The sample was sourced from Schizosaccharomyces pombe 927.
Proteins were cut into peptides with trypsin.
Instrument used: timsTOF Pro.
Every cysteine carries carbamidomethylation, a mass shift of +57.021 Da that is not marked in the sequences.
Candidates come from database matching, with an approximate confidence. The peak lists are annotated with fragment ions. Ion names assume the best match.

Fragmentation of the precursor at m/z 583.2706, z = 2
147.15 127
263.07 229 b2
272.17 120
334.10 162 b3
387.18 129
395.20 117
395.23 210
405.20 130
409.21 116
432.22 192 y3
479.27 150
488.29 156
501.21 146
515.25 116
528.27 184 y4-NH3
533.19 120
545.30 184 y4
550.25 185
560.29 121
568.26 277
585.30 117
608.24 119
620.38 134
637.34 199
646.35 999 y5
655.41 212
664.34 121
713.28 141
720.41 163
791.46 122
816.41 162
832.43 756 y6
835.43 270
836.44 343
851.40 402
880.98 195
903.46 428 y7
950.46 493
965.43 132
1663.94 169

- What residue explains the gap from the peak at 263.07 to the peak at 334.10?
  With a residue mass of 71.04, alanine (A) matches the gap of 71.03.

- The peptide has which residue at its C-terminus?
  Residue: arginine (R).

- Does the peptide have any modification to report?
  Yes. Reportable: oxidation on M1.

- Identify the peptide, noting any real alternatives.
  M(ox)DAWTLEQR
P(correct): 99%